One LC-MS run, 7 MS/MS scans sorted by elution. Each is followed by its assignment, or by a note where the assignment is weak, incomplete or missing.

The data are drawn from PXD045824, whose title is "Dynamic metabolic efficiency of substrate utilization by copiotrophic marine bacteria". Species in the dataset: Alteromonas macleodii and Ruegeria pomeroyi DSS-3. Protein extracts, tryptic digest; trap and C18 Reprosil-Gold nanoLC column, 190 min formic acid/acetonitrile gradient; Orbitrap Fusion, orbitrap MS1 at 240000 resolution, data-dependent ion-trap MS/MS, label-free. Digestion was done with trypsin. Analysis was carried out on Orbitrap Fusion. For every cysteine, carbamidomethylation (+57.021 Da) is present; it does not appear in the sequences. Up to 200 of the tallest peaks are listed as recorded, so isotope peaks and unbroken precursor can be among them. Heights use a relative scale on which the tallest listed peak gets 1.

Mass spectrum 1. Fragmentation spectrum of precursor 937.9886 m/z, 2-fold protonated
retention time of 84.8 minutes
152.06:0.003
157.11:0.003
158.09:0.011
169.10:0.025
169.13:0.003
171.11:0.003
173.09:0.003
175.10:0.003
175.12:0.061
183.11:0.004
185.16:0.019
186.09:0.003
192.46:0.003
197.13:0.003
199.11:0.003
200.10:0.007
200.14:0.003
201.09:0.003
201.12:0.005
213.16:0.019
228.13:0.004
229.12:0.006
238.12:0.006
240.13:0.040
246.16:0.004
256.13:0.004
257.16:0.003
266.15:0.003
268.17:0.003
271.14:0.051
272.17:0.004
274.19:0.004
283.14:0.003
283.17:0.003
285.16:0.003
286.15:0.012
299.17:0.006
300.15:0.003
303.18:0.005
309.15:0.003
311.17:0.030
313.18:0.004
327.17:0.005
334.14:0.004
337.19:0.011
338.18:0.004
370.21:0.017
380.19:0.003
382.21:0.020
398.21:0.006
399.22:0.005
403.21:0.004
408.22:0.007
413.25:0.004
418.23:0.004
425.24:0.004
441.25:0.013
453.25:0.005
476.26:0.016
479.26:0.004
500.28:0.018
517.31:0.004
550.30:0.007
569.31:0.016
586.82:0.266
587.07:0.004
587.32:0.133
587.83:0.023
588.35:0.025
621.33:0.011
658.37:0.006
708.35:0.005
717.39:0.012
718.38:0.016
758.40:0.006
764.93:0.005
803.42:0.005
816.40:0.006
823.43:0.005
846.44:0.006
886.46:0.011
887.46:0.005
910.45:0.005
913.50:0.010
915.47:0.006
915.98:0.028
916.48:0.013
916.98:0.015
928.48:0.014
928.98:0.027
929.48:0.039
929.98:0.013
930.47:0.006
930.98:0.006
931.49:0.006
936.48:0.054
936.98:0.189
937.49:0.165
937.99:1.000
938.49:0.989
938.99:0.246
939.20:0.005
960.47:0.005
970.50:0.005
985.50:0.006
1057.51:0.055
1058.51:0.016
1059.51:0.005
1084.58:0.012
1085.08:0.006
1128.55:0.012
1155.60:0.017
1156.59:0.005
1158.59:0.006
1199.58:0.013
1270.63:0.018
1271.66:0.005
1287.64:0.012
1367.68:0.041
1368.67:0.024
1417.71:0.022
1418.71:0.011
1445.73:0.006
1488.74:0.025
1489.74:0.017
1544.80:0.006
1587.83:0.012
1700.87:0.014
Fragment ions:
- y1+ +R, 175.12
- y2+ +A, 246.16
- y3+ +G, 303.18
- y5+ +TL, 517.31
- y6+ +A, 588.35
- y7+ +E, 717.39
- y8+ +E, 846.44
- y11++ +GIR, 586.82
- b3+ +AAQ, 271.14
- b4+ +V, 370.21
- b5+ +A, 441.25
- b11+, 1158.59
- b12+ +E, 1287.64
- b17+, 1700.87
- y1-H2O+, 157.11
- y1-NH3+, 158.09
- y3-NH3+, 286.15
- y5-NH3+, 500.28
- y9-NH3+, 985.50
- y11-NH3+, 1155.60
- y13-NH3+, 1417.71
- y14-NH3+, 1488.74
- y15-NH3+, 1587.83
- a5+, 413.25
- parent-H2O++, 928.98
- parent-NH3++, 929.48
- parent++, 937.99
- int. VA, 171.11
- int. AT, 173.09
- int. AQ, 200.10
- int. QV-CO, 200.14
- int. EA, 201.09
- int. QV, 228.13
- int. AQV, 299.17
- int. AFD, 334.14
- y11++ 13C, 587.32
- y11++ 13C2, 587.83
- parent-NH3++ 13C, 929.98
- parent++ 13C, 938.49
- parent++ 13C2, 938.99
- y11-NH3+ 13C, 1156.59
- y13-NH3+ 13C, 1418.71
- y14-NH3+ 13C, 1489.74
What it could be: {"AAQVAFDGIREEATLGAR": 0.99}

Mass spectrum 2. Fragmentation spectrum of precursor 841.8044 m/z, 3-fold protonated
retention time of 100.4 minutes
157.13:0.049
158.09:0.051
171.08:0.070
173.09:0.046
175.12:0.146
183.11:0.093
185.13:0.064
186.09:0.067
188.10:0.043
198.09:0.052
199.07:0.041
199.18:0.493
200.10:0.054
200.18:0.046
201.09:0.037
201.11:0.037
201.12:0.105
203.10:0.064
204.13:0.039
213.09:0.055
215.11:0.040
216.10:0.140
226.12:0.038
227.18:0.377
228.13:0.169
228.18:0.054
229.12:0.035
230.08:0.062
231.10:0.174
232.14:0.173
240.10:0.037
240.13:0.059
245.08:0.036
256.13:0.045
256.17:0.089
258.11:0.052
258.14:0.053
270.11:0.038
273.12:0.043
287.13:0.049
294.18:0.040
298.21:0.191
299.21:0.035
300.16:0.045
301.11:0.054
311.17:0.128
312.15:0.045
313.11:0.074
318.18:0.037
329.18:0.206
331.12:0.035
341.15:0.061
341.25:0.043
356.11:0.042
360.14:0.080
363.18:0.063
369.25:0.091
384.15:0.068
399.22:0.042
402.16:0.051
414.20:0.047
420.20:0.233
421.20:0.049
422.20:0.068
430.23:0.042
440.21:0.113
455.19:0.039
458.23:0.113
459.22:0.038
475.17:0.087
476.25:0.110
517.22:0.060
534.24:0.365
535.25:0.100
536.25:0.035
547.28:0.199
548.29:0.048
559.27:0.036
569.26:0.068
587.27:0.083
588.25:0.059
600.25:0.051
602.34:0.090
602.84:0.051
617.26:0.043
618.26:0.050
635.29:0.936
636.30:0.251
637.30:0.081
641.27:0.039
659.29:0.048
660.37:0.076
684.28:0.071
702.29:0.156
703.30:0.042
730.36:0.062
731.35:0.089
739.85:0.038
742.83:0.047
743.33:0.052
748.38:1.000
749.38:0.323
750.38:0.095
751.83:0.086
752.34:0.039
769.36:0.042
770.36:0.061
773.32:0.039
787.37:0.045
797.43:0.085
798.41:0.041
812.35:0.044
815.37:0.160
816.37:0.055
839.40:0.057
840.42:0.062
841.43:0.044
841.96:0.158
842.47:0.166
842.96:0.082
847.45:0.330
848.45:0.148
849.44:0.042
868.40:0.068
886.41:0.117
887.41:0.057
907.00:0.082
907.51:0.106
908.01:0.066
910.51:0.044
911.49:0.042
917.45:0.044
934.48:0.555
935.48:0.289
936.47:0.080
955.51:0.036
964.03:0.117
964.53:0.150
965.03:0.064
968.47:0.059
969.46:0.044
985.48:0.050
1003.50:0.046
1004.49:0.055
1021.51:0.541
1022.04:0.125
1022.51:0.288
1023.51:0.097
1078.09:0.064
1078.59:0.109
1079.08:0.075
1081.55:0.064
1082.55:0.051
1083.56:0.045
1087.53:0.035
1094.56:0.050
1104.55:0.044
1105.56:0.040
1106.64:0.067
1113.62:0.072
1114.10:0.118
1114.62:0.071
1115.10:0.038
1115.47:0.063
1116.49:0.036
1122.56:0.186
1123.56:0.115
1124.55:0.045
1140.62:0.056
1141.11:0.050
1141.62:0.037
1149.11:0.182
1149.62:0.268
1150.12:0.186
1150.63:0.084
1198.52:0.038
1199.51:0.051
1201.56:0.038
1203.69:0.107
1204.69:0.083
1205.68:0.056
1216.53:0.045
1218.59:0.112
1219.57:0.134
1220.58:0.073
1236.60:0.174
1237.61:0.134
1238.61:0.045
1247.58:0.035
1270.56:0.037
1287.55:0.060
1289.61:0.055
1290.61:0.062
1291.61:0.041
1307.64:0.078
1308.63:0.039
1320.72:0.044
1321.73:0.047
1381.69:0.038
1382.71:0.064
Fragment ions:
- y2+ +GK, 204.13
- y3+ +N, 318.18
- y5+ +GT, 476.25
- y6+ +A, 547.28
- y7+ +I, 660.37
- y8+ +H, 797.43
- y8++, 399.22
- y9+ +I, 910.51
- y11+ +PV, 1106.64
- y12+ +P, 1203.69
- y12++, 602.34
- y17++, 907.00
- y18++ +N, 964.03
- y20++ +LD, 1078.09
- y21++ +A, 1113.62
- y22++ +A, 1149.11
- b2+ +LL, 227.18
- b3+ +A, 298.21
- b4+ +A, 369.25
- b12+, 1320.72
- y5-NH3+, 459.22
- y18-NH3++, 955.51
- y22-NH3++, 1140.62
- a2+, 199.18
- a4+, 341.25
- a2+ 13C, 200.18
- b2+ 13C, 228.18
- b3+ 13C, 299.21
- y6+ 13C, 548.29
- y12++ 13C, 602.84
- y17++ 13C, 907.51
- y17++ 13C2, 908.01
- y18++ 13C, 964.53
- y18++ 13C2, 965.03
- y20++ 13C, 1078.59
- y20++ 13C2, 1079.08
- y22++ 13C, 1149.62
- y22++ 13C2, 1150.12
- y22++ 13C3, 1150.63
- y12+ 13C, 1204.69
- y12+ 13C2, 1205.68
- b12+ 13C, 1321.73
What it could be: {"LLAALDNPQDRLPPVIHIAGTNGK": 0.90}

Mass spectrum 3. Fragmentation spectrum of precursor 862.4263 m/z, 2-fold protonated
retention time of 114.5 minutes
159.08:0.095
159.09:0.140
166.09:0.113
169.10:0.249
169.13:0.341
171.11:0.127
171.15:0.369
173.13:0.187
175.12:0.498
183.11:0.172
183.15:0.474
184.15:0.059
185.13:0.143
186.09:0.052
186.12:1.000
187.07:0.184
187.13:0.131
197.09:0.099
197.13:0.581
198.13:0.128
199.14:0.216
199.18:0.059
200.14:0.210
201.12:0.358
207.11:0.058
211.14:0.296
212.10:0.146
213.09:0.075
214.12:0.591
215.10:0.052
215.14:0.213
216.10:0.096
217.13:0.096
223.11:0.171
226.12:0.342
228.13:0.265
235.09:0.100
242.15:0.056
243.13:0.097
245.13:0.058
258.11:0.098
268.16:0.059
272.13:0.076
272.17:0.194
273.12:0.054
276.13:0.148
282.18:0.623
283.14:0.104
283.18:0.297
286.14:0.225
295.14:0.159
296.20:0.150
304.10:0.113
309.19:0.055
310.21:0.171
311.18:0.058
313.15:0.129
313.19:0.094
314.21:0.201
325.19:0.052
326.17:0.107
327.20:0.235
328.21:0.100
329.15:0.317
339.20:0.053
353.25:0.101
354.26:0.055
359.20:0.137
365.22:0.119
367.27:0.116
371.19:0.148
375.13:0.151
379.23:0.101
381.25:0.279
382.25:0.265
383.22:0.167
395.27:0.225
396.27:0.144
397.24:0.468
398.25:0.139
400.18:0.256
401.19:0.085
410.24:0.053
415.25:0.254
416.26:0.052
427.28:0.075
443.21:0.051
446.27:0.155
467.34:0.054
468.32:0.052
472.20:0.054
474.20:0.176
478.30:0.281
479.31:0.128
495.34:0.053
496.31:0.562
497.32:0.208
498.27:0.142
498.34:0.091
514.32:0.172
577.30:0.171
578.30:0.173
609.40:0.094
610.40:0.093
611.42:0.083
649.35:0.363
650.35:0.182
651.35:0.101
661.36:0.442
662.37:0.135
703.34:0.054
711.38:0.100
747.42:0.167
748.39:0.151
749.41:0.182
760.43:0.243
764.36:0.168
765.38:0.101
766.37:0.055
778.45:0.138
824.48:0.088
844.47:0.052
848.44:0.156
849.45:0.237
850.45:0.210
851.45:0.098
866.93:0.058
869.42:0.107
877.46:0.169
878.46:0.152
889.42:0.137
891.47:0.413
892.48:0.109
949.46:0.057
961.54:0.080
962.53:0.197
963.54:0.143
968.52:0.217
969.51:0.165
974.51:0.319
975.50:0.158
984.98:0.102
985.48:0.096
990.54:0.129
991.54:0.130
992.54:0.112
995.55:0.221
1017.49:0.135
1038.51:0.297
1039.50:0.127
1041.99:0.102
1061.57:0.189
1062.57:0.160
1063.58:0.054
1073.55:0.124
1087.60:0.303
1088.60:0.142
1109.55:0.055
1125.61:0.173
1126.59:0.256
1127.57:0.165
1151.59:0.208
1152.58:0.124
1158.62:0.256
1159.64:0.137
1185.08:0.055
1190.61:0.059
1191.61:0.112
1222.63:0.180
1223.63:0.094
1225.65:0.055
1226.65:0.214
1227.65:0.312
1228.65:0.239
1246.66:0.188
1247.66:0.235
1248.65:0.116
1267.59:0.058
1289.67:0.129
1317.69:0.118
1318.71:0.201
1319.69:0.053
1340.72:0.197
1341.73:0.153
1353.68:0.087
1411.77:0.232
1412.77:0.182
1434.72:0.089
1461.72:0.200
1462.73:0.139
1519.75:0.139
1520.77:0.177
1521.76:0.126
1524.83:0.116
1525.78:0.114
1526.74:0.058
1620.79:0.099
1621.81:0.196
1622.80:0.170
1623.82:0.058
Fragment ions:
- y1+ +R, 175.12
- y4+ +GLT, 446.27
- y6+ +SQ, 661.36
- y7+ +V, 760.43
- y8+ +M, 891.47
- y9+ +M[+15.9949], 1038.51
- y10+ +L, 1151.59
- y11+ +A, 1222.63
- y12+ +M, 1353.68
- b2+ +VV, 199.14
- b4+ +GD, 371.19
- y10-CH4SO+, 1087.60
- y11-CH4SO+, 1158.62
- y12-CH4SO+, 1289.67
- y14-CH4SO+, 1461.72
- a2+, 171.15
- y6+ 13C, 662.37
- y8+ 13C, 892.48
- y10-CH4SO+ 13C, 1088.60
- y10+ 13C, 1152.58
- y14-CH4SO+ 13C, 1462.73
What it could be: {"VVGDMALM[+15.9949]MVSQGLTR": 0.90}

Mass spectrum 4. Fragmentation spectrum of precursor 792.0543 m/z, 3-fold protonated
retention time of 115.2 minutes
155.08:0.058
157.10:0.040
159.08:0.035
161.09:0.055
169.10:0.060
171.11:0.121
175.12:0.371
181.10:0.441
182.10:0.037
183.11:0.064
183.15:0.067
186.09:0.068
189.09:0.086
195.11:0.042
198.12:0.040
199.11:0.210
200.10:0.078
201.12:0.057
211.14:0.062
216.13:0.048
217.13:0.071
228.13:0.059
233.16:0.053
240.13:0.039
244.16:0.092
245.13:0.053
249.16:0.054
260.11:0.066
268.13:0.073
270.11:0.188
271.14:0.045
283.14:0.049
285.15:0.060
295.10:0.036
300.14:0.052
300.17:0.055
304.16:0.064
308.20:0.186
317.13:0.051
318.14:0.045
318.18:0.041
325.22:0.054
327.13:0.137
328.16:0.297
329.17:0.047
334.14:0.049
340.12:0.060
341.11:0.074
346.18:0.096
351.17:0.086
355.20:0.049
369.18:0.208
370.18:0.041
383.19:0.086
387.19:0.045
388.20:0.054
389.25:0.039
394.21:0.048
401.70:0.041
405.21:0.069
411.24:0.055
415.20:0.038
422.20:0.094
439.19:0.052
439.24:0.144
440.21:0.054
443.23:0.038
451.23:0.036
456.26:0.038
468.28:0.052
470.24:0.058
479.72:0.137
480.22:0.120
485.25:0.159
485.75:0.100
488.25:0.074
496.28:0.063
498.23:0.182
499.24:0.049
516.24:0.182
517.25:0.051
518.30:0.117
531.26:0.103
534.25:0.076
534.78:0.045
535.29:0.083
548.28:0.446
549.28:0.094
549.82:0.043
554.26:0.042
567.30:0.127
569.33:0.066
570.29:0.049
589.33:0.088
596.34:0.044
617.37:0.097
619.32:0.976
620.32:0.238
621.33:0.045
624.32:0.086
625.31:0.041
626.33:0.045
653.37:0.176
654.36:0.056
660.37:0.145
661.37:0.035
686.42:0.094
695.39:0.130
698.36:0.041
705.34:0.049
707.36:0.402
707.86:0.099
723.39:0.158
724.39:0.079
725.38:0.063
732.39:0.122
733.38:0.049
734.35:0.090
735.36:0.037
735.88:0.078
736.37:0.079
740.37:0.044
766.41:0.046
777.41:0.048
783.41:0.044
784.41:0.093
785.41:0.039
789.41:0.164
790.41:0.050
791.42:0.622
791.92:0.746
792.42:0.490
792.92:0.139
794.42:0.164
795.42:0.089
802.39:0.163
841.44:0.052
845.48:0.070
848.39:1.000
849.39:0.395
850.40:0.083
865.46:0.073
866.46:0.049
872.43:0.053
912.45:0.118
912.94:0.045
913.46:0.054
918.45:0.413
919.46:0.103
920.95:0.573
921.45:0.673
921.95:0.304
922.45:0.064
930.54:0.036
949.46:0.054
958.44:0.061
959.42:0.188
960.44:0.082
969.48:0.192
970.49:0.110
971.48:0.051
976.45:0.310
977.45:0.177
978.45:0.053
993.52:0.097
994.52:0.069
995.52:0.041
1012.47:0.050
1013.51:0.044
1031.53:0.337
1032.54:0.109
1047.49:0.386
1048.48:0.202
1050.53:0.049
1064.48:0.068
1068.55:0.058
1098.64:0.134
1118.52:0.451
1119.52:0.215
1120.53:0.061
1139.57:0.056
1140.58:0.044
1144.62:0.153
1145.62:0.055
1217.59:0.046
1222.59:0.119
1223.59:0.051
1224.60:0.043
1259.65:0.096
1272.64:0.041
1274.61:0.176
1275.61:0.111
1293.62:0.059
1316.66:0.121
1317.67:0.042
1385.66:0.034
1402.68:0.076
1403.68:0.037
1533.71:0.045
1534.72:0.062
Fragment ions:
- y1+ +R, 175.12
- y2+ +E, 304.16
- y3+ +F, 451.23
- y4+ +P, 548.28
- y5+ +A, 619.32
- y6+ +D, 734.35
- y8+ +GG, 848.39
- y9+ +Q, 976.45
- y10+ +A, 1047.49
- y11+ +A, 1118.52
- y12+ +V, 1217.59
- y13+ +G, 1274.61
- y14+ +Q, 1402.68
- y15+ +M, 1533.71
- y17++ +PL, 872.43
- y18++ +P, 920.95
- b2+ +ST, 189.09
- b4+ +PT, 387.19
- b5+ +F, 534.25
- b8+ +PPL, 841.44
- y4-NH3+, 531.26
- y9-H2O+, 958.44
- y9-NH3+, 959.42
- y9-H2O++, 479.72
- b3-H2O+, 268.13
- b4-H2O+, 369.18
- b5-H2O+, 516.24
- a2+, 161.09
- int. GV, 157.10
- int. AP, 169.10
- int. VA, 171.11
- int. TP-H2O, 181.10
- int. PL-CO, 183.15
- int. QG, 186.09
- int. PP, 195.11
- int. TP, 199.11
- int. AQ, 200.10
- int. PL, 211.14
- int. FP-CO, 217.13
- int. GVA, 228.13
- int. FP, 245.13
- int. MQ, 260.11
- int. AAQ, 271.14
- int. QGV, 285.15
- int. PPL, 308.20
- int. MQG, 317.13
- int. PTF-H2O, 328.16
- int. PTF, 346.18
- int. PTFP, 443.23
- int. PLMQ, 470.24
- int. PPLMQ, 567.30
- int. PPLMQG, 624.32
- int. PLMQGV, 626.33
- int. PTFPPL, 653.37
- int. TP-H2O 13C, 182.10
- int. PTF-H2O 13C, 329.17
- b4-H2O+ 13C, 370.18
- y9-H2O++ 13C, 480.22
- b5-H2O+ 13C, 517.25
- y4+ 13C, 549.28
- y5+ 13C, 620.32
- y5+ 13C2, 621.33
- y8+ 13C, 849.39
- y18++ 13C, 921.45
- y18++ 13C2, 921.95
- y18++ 13C3, 922.45
- y9+ 13C, 977.45
- y9+ 13C2, 978.45
- y10+ 13C, 1048.48
- y11+ 13C, 1119.52
- y11+ 13C2, 1120.53
- y13+ 13C, 1275.61
- y14+ 13C, 1403.68
- y15+ 13C, 1534.72
What it could be: {"STPTFPPLMQGVAAQGGDAPFER": 0.99}

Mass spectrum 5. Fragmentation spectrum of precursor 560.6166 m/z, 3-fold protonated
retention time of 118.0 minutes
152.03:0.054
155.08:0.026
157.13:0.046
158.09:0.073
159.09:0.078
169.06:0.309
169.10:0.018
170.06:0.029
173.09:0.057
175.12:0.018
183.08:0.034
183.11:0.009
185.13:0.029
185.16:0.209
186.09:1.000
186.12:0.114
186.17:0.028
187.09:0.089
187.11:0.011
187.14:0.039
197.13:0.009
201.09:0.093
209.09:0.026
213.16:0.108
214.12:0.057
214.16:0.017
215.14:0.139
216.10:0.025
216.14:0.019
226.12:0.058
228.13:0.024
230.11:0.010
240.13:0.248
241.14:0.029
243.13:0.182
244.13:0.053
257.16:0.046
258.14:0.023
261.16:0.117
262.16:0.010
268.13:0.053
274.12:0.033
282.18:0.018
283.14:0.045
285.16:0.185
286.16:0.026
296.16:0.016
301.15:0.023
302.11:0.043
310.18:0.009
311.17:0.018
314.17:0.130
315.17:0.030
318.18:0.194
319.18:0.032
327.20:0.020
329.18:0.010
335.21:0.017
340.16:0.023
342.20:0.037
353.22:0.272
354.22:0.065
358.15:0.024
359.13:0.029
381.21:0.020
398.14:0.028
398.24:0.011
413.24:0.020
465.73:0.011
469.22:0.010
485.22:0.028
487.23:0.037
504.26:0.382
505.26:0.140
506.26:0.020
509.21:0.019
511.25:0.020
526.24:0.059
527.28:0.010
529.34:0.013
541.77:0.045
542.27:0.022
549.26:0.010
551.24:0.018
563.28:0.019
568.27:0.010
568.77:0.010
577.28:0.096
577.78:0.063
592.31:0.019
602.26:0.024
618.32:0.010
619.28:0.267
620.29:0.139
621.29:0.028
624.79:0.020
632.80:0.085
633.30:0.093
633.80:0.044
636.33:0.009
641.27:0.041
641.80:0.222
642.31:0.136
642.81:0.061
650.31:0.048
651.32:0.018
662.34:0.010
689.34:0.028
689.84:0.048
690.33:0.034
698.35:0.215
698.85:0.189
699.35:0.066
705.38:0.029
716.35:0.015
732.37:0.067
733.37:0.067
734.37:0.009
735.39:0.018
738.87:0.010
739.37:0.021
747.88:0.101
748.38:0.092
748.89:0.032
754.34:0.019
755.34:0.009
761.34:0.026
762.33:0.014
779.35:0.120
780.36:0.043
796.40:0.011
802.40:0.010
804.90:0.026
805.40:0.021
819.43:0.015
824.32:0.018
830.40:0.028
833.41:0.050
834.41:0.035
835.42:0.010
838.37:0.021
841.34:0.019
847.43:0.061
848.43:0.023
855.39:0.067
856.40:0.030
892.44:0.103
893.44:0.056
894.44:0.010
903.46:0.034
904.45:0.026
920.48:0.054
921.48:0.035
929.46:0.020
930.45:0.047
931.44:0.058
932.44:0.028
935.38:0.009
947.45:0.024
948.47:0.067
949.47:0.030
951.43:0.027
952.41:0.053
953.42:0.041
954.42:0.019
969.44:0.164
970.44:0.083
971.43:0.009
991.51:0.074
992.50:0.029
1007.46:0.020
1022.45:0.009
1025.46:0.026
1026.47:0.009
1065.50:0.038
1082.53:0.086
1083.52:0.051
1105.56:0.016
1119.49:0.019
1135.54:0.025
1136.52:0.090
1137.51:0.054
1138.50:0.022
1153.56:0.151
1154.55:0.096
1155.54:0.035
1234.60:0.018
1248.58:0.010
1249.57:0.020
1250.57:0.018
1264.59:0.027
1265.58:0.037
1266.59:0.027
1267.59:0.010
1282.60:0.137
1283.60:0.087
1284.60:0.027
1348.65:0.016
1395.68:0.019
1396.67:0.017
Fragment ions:
- y1+ +R, 175.12
- y8+, 1082.53
- y8++, 541.77
- y9+ +A, 1153.56
- y9++, 577.28
- y11++ +GI, 662.34
- y1-NH3+, 158.09
- y8-NH3+, 1065.50
- y8++ 13C, 542.27
- y9++ 13C, 577.78
- y8+ 13C, 1083.52
- y9+ 13C, 1154.55
What it could be: {"CPVGIANYLM[+15.9949]NQKR": 0.90}

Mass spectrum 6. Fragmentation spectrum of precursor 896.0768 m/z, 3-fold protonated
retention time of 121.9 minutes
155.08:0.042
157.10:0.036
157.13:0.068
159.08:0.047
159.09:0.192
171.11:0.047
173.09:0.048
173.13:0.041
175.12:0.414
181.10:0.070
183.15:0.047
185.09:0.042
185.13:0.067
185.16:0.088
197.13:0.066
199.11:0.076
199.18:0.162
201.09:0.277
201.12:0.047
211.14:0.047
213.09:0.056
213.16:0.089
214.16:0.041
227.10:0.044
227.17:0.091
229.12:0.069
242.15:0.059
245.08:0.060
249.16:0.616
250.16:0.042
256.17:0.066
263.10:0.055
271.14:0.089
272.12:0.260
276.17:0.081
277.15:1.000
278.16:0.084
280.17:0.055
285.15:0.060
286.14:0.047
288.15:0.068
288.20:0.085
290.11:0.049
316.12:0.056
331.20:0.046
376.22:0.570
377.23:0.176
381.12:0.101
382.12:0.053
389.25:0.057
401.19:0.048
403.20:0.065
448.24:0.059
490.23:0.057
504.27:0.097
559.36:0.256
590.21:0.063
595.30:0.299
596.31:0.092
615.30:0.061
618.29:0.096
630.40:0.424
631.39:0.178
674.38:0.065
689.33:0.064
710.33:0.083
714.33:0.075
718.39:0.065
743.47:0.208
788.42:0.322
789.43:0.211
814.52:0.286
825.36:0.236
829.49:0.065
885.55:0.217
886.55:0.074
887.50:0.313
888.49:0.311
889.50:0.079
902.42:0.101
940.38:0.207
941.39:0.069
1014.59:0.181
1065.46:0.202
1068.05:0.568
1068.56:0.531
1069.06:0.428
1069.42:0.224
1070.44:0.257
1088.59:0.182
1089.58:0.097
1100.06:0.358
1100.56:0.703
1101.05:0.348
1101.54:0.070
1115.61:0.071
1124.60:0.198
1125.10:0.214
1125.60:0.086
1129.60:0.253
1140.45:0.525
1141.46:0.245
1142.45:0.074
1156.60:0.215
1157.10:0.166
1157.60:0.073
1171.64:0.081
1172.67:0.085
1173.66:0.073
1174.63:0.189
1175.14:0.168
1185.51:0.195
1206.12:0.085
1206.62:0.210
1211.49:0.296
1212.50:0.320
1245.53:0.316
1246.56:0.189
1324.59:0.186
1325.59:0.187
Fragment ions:
- y1+ +R, 175.12
- y2+ +L, 288.20
- y3+ +C, 448.24
- y4+ +F, 595.30
- y5+ +D, 710.33
- y6+ +D, 825.36
- y7+ +D, 940.38
- y8+ +E, 1069.42
- y9+ +A, 1140.45
- y10+ +A, 1211.49
- y11+ +I, 1324.59
- b2+ +AE, 201.09
- b3+ +A, 272.12
- b5+ +FA, 490.23
- b6+ +Q, 618.29
- b7+ +A, 689.33
- b11+, 1065.46
- b4-H2O+, 401.19
- b13-H2O+, 1245.53
- a2+, 173.09
- int. IAA, 256.17
- int. AQA, 271.14
- int. AED, 316.12
- y4+ 13C, 596.31
- y7+ 13C, 941.39
- y9+ 13C, 1141.46
- y9+ 13C2, 1142.45
- y11+ 13C, 1325.59
What it could be: {"AEAFAQAGGFDPTVIAAEDDDFCLR": 0.99}

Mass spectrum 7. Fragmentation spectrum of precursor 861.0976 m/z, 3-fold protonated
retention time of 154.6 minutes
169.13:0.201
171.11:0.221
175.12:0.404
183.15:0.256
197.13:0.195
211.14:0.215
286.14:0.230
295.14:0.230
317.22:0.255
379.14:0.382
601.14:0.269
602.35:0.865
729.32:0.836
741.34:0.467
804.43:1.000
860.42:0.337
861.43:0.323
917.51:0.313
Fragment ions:
- y3+ +GIK, 317.22
- y6+ +GLD, 602.35
- y8+ +MA, 804.43
- y9+ +L, 917.51
- b7+, 729.32
- int. GL, 171.11
- int. CFA, 379.14
What it could be: {"FPDPSANPYLCFAALLMAGLDGIK": 0.60}